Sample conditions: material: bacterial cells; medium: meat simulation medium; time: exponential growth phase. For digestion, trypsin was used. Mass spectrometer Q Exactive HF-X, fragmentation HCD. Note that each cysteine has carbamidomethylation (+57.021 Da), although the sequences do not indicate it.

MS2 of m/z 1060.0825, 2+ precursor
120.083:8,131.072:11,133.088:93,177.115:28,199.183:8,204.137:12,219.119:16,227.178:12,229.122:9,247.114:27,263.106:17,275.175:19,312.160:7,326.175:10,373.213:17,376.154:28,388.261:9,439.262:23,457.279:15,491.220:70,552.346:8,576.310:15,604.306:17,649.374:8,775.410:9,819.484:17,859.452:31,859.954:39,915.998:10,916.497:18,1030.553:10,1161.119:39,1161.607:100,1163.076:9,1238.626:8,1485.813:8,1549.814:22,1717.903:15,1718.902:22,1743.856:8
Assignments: 199.18 = a2 | 227.18 = b2 | 373.21 = y3 | 439.26 = b4-H2O | 552.35 = b5-H2O | 775.41 = y14^2+ | 1238.63 = y11 | 1485.81 = y14-CH4SO | 1549.81 = y14
Proposed sequence: IIETLPTLGGQLSM[+15.9949]LYPEK
Confidence: 60%
Close rivals: none of these, 40%
Observed mass: 2118.150 Da